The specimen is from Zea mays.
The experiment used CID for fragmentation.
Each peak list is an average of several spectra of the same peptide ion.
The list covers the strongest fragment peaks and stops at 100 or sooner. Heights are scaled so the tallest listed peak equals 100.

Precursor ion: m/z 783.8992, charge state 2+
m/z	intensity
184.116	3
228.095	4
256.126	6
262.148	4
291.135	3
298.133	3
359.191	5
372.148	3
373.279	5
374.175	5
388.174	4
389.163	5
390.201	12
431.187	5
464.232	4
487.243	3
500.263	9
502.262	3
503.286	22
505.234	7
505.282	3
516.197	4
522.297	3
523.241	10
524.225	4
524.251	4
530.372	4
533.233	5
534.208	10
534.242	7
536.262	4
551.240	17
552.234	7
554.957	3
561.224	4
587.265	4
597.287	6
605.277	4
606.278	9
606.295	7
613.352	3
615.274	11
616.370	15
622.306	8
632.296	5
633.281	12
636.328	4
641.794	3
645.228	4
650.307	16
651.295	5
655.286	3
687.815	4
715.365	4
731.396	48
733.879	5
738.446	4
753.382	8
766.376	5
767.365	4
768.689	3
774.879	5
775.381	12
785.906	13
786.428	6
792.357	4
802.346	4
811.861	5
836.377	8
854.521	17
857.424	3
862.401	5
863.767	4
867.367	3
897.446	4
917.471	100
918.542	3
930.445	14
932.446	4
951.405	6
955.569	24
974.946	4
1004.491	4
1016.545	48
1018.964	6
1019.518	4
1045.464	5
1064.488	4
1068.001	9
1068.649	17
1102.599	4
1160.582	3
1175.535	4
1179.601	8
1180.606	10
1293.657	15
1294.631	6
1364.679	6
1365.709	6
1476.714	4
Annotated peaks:
mz,ion
262.148,y2
390.201,y3
503.286,y4
616.370,y5
731.396,y6
917.471,y7
1016.545,y8
1179.601,y9
1364.679,y11
388.174,b4
551.240,b5
650.307,b6
836.377,b7
951.405,b8
1064.488,b9
500.263,y8-NH3^2+
256.126,b3-H2O
533.233,b5-H2O
534.208,b5-NH3
632.296,b6-H2O
633.281,b6-NH3
523.241,a5
622.306,a6
774.879,parent-H2O^2+
775.381,parent-NH3^2+
524.251,a5 iso1
552.234,b5 iso1
1180.606,y9 iso1
Assignment: TTANYVWDLLQSR
ID confidence: 0.99
Modified residues: none | Chemical formula: C70H107N19O22 | Backbone bonds with an ion: 9 of 12 | Order taken from the database: A3-N4, S12-R13